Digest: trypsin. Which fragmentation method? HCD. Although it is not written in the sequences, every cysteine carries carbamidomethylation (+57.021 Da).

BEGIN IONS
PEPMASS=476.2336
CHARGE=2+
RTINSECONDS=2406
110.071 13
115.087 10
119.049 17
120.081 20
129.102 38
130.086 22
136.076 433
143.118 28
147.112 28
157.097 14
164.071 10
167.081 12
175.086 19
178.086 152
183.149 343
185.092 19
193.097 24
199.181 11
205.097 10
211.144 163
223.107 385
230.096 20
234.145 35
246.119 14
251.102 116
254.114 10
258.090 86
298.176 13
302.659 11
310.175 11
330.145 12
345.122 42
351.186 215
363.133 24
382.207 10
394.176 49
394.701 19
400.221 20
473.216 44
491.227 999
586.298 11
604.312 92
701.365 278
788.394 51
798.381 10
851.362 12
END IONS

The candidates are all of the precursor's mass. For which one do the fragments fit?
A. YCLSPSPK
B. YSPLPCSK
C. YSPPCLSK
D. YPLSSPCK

B = YSPLPCSK. Match counts for b and y ions: 3 for A, 12 for B, 9 for C and 5 for D.

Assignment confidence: 0.99
Fragment annotation: 129.10 = y1-H2O; 130.09 = y1-NH3; 136.08 = imm. Y; 147.11 = y1; 157.10 = int. SP-CO; 167.08 = int. SP-H2O; 183.15 = int. PL-CO; 185.09 = int. SP; 211.14 = int. PL; 223.11 = a2; 230.10 = int. PC-CO; 234.15 = y2; 246.12 = y4++; 251.10 = b2; 258.09 = int. PC; 298.18 = int. SPL; 302.66 = y5++; 330.15 = b3-H2O; 345.12 = int. PCS; 351.19 = y6++; 394.18 = y3; 394.70 = y7++; 473.22 = y4-H2O; 491.23 = y4; 586.30 = y5-H2O; 604.31 = y5; 701.37 = y6; 788.39 = y7